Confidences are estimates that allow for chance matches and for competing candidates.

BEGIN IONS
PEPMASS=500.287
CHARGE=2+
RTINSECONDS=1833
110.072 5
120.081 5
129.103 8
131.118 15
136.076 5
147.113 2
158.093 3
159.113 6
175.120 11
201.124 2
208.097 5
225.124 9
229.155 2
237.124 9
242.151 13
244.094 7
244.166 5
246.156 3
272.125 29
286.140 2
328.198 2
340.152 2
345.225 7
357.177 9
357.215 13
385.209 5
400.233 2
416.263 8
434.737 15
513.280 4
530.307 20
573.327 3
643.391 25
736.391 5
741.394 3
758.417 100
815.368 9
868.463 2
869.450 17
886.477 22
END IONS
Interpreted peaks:
175.120 → y1+
345.225 → y3+
416.263 → y4+
530.307 → y5+
643.391 → y6+
758.417 → y7+
886.477 → y8+
242.151 → b2+
357.177 → b3+
158.093 → y1-NH3+
328.198 → y3-NH3+
513.280 → y5-NH3+
741.394 → y7-NH3+
868.463 → y8-H2O+
869.450 → y8-NH3+
434.737 → y8-H2O++
225.124 → b2-NH3+
340.152 → b3-NH3+
244.094 → int QD
Best hit: IQDINAGLR (99%)
Mods: none
Elemental formula: C42H74N14O14
Backbone bonds with an ion: 7 of 8
Protein match: tRNA:m(4)X modification enzyme TRM13 homolog (TRMT13, Q9NUP7)
Position in protein: 91-99
Organism: Homo sapiens
Order taken from the database: G7-L8

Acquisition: Sample organism: Homo sapiens. Fragmentation used: HCD.